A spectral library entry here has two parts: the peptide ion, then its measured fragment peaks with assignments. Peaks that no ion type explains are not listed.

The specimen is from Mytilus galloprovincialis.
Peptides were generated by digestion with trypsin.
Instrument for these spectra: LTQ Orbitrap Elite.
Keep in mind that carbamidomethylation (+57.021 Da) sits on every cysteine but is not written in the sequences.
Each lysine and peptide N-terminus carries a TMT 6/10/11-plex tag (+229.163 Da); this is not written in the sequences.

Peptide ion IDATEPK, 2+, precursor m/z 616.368
    (230.170;100) "tag ion"
    (315.260;24) "a1"
    (343.254;12) "b1"
    (376.275;18) "y1"
    (458.281;38) "b2"
    (473.329;84) "y2"
    (529.319;13) "b3"
    (584.362;9) "y3-H2O"
    (602.372;15) "y3"
    (630.370;23) "b4"
    (703.417;13) "y4"
    (731.412;22) "a5"
    (741.399;10) "b5-H2O"
    (759.409;75) "b5"
    (774.458;30) "y5"
    (889.484;18) "y6"
Confidence: 99%